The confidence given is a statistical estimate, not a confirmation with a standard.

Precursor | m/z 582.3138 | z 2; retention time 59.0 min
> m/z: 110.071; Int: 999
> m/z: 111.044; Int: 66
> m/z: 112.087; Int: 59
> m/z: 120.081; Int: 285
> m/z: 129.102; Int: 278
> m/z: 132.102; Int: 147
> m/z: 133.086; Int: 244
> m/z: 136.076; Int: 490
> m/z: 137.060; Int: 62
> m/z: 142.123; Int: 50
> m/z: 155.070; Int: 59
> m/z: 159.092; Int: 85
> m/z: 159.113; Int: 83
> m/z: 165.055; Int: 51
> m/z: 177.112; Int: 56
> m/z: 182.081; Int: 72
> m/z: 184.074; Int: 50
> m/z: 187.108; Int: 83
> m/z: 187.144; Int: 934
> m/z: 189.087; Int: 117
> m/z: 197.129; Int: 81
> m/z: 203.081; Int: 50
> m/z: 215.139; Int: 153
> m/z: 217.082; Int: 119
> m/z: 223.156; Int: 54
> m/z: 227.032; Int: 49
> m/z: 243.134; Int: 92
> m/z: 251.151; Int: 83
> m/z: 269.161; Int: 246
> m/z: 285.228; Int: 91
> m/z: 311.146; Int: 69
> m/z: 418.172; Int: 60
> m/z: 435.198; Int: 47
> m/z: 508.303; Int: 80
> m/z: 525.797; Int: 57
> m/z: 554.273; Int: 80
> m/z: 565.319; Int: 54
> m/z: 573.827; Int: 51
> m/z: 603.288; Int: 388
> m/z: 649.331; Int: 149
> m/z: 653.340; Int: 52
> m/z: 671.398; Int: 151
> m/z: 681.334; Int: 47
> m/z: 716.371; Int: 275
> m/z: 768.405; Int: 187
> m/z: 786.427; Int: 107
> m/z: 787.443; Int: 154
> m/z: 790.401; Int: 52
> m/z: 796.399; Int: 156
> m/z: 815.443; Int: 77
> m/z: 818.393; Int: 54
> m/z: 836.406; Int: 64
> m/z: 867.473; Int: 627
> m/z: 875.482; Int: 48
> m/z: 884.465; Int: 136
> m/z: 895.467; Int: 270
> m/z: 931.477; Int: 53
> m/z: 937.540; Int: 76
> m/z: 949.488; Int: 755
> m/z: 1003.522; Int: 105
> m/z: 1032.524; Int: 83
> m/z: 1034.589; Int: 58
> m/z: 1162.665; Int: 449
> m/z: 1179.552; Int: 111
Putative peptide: TIYDRFVHL
Probability: 99%
Modified residues: none | Molecular formula: C55H82N14O14 | Calculated monoisotopic mass: 1162.6135 Da | Mass error: -0.4 ppm | From protein: Zinc finger protein 638 (ZNF638, Q14966) | Measured neutral mass: 1162.613 Da | Stretches of unproven order: T1-I2
Matched peaks: 132.102: y_1 | 269.161: y_2 | 671.398: y_5 | 786.427: y_6 | 949.488: y_7 | 215.139: b_2 | 649.331: b_5 | 796.399: b_6 | 895.467: b_7 | 1032.524: b_8 | 251.151: y_2-H2O | 931.477: y_7-H2O | 197.129: b_2-H2O | 187.144: a_2 | 768.405: a_6 | 867.473: a_7 | 435.198: int. YDR | 110.071: immonium H | 112.087: immonium R-NH3 | 120.081: immonium F | 136.076: immonium Y

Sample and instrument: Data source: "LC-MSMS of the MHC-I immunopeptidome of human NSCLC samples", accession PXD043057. The material is from Homo sapiens. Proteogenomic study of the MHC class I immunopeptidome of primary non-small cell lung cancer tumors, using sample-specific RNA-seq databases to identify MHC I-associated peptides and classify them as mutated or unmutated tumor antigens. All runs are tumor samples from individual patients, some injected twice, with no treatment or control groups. The sample: material: lung tumor tissue; clinical group: non-small cell lung carcinoma; extract: MHC class I immunoprecipitation (W6/32), eluted peptides. Enzyme: none (no digestion step). Measured on orbitrap.